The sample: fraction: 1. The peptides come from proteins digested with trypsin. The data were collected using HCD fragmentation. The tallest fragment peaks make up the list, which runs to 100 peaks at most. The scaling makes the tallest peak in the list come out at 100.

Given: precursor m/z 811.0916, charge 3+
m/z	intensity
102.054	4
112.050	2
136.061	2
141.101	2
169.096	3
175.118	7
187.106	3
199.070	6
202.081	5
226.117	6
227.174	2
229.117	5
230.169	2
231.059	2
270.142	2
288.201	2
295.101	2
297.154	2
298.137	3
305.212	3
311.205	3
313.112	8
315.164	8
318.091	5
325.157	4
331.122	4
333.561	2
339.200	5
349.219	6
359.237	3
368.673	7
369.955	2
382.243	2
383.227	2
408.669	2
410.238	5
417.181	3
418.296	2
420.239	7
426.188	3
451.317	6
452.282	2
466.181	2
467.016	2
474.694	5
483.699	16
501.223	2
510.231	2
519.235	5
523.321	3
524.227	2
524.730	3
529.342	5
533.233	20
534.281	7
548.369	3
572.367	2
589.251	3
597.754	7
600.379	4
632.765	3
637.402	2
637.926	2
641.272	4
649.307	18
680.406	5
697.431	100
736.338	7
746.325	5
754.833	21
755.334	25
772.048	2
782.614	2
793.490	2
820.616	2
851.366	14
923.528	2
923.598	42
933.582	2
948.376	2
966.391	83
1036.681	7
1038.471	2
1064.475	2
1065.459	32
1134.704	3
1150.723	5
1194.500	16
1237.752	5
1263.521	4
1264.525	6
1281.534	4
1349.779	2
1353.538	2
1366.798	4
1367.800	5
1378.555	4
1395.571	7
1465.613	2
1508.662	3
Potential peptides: {"(tmtpro)-DNDSDDVESNLLLPAGIALR": 0.99}
Matched intensity: 69%; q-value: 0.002; Precursor neutral mass: 2430.253 Da; Order taken from the database: G16-I17
Peak identities: {"y1": 175.118, "y2": 288.201, "y3": 359.237, "y5": 529.342, "y6": 600.379, "y7": 697.431, "y7²⁺": 349.219, "y9": 923.598, "y10": 1036.681, "y11": 1150.723, "y12": 1237.752, "y13": 1366.798, "b1": 420.239, "b2": 534.281, "b3": 649.307, "b4": 736.338, "b5": 851.366, "b6": 966.391, "b7": 1065.459, "b8": 1194.500, "b9": 1281.534, "b10": 1395.571, "b11": 1508.662, "y7-NH3": 680.406, "y8-NH3": 793.490, "y13-NH3": 1349.779, "b6-H2O": 948.376, "b9-H2O": 1263.521, "b10-NH3": 1378.555, "internal-PA-CO": 141.101, "internal-PA": 169.096, "internal-SN": 202.081, "internal-PAG": 226.117, "internal-LL": 227.174, "internal-VE": 229.117, "internal-DD": 231.059, "internal-SNL-H2O": 297.154, "internal-ESN-H2O": 313.112, "internal-SNL": 315.164, "internal-DSD": 318.091, "internal-ESN": 331.122, "internal-LPAG": 339.200, "internal-PAGIA": 410.238, "internal-PAGIAL": 523.321, "imm. E": 102.054, "tag ion": 305.212, "b9-H2O iso1": 1264.525, "y13 iso1": 1367.800}